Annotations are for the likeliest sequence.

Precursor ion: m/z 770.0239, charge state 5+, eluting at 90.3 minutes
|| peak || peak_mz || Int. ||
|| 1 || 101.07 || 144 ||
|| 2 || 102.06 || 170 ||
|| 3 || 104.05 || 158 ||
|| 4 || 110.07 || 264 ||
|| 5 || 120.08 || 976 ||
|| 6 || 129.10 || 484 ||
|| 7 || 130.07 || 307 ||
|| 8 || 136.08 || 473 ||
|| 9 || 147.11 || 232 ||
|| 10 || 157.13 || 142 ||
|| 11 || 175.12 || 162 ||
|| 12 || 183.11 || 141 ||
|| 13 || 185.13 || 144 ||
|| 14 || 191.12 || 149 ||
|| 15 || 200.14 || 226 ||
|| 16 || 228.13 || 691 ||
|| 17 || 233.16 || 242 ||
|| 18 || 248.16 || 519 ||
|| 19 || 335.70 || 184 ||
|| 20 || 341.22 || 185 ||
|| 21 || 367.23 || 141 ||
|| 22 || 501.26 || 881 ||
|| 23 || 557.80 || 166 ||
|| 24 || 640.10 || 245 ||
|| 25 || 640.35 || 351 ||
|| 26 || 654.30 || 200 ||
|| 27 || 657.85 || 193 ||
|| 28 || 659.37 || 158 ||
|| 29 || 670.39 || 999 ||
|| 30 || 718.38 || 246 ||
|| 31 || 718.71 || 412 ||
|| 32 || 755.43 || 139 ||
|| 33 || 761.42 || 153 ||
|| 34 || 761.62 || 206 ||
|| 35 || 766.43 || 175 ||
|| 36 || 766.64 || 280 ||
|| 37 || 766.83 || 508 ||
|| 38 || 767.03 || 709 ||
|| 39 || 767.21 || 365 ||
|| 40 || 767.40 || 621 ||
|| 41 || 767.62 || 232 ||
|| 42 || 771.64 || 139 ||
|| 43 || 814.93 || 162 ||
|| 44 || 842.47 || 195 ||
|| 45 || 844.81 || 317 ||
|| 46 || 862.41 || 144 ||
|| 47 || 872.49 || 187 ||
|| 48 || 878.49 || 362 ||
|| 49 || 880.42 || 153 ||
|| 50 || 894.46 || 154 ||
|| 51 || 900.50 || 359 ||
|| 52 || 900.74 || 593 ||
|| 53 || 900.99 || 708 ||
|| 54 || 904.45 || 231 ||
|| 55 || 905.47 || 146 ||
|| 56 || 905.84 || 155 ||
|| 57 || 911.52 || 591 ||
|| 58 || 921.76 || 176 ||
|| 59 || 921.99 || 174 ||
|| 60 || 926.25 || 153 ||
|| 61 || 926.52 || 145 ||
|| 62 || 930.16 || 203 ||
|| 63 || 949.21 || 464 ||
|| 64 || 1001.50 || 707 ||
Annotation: [(120.08, "b2-NH3²⁺"), (501.26, "y8²⁺"), (1001.50, "y8"), (767.40, "y6"), (911.52, "b25³⁺"), (248.16, "y2"), (129.10, "y1-H2O"), (136.08, "immonium Y"), (949.21, "b26³⁺"), (878.49, "b24³⁺"), (844.81, "b23³⁺"), (766.64, "parent-H2O⁵⁺ iso1"), (110.07, "immonium H"), (147.11, "y1"), (904.45, "y7"), (654.30, "y5"), (657.85, "y11²⁺"), (766.43, "parent-H2O⁵⁺"), (102.06, "immonium E"), (557.80, "y9²⁺"), (755.43, "b14²⁺")]
Rank 1: RVALVTFNSAAHNKPSLIRDLLDTVLPHLYNETK
Assignment confidence: fairly high, 90%
Mods: none
Theoretical neutral mass: 3845.0952 Da
Error: -3.1 ppm
Species: Homo sapiens
Neutral mass: 3845.083 Da
Order not fixed by the main ion series: R1-K14, P15-D23, Y30-E32

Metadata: Species: Homo sapiens. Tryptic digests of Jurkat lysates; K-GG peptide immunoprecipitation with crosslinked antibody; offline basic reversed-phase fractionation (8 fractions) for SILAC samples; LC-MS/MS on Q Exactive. Conditions of this sample: extract: K-GG peptide immunoprecipitation; dose: 15 mg protein input. The proteins underwent trypsin digestion. Precursor fragmentation: HCD.